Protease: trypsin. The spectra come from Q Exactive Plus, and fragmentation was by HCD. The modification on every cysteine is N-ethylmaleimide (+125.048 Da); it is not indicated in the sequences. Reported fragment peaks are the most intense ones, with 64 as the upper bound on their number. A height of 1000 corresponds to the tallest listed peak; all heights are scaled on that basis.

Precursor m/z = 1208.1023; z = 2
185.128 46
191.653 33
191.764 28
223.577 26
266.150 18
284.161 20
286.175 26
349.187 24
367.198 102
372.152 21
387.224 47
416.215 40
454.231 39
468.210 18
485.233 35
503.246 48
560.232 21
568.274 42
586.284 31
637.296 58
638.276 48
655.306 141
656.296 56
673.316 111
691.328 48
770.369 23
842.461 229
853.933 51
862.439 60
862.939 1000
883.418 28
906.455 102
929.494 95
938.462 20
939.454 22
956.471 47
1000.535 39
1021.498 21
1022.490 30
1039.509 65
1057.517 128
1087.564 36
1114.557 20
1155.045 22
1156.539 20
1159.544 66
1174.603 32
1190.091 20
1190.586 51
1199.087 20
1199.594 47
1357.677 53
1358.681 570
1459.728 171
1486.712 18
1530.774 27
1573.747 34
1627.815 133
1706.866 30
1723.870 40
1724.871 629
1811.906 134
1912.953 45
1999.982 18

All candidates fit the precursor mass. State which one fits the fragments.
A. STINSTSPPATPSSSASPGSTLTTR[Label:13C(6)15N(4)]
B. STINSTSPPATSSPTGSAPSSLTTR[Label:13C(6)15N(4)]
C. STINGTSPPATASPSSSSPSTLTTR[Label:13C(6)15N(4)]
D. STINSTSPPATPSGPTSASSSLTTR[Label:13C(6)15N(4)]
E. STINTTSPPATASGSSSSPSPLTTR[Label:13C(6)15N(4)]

A, which is STINSTSPPATPSSSASPGSTLTTR[Label:13C(6)15N(4)].

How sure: very strong, 99%
Labelled peaks: y1+ = 185.128; int(PPA) = 266.150; b3-H2O+ = 284.161; y2+ = 286.175; int(PPAT) = 367.198; y3+ = 387.224; b4+ = 416.215; int(PATPS) = 454.231; b5-H2O+ = 485.233; b5+ = 503.246; b6-H2O+ = 586.284; b7-H2O+ = 673.316; b7+ = 691.328; b8-H2O+ = 770.369; y8+ = 842.461; y18-H2O++ = 853.933; y18++ = 862.939; y19++ = 906.455; y9+ = 929.494; b10-H2O+ = 938.462; b10+ = 956.471; y10+ = 1000.535; b11-H2O+ = 1039.509; b11+ = 1057.517; y11+ = 1087.564; y12+ = 1174.603; parent-H2O++ = 1199.087; parent-NH3++ = 1199.594; y14+ = 1358.681; y15+ = 1459.728; b16+ = 1486.712; y16+ = 1530.774; b17+ = 1573.747; y17+ = 1627.815; y18-H2O+ = 1706.866; y18+ = 1724.871; y19+ = 1811.906; y20+ = 1912.953; y21+ = 1999.982